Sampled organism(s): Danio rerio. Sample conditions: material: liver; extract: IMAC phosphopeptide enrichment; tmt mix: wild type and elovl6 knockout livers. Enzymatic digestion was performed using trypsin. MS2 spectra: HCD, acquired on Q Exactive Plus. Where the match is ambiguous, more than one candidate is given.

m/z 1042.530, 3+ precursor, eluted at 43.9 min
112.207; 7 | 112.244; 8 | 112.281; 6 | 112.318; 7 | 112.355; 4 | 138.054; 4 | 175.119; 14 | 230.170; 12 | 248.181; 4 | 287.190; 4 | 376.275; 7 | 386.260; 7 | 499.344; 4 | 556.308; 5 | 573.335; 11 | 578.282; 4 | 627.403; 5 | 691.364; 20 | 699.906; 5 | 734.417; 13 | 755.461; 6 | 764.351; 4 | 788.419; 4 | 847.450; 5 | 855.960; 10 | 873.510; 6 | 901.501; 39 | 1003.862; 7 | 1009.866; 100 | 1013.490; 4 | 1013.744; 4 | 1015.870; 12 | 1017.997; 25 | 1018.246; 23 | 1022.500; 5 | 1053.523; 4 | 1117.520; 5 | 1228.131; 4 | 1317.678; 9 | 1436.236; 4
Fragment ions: 1009.866 = precursor-H3PO4+++, 175.119 = y1, 734.417 = y13-H3PO4++, 230.170 = intact tag, 573.335 = y5, 855.960 = y15-H3PO4++, 1317.678 = b9, 386.260 = b2, 755.461 = b5, 1117.520 = y18++, 627.403 = b4, 556.308 = y5-NH3, 699.906 = y12++, 499.344 = b3, 287.190 = b1, 1228.131 = b19-H3PO4++
Likeliest peptide: [TMT6plex]-GVLQQHFYDQDS[Phospho]REQLSVIPTSLR (70%); else [TMT6plex]-GVLQQHFYDQDSREQLS[Phospho]VIPTSLR (20%)
Protein: TPA-induced transmembrane protein (c15h3orf52, A0AC58HEJ8); Protein positions: 215-238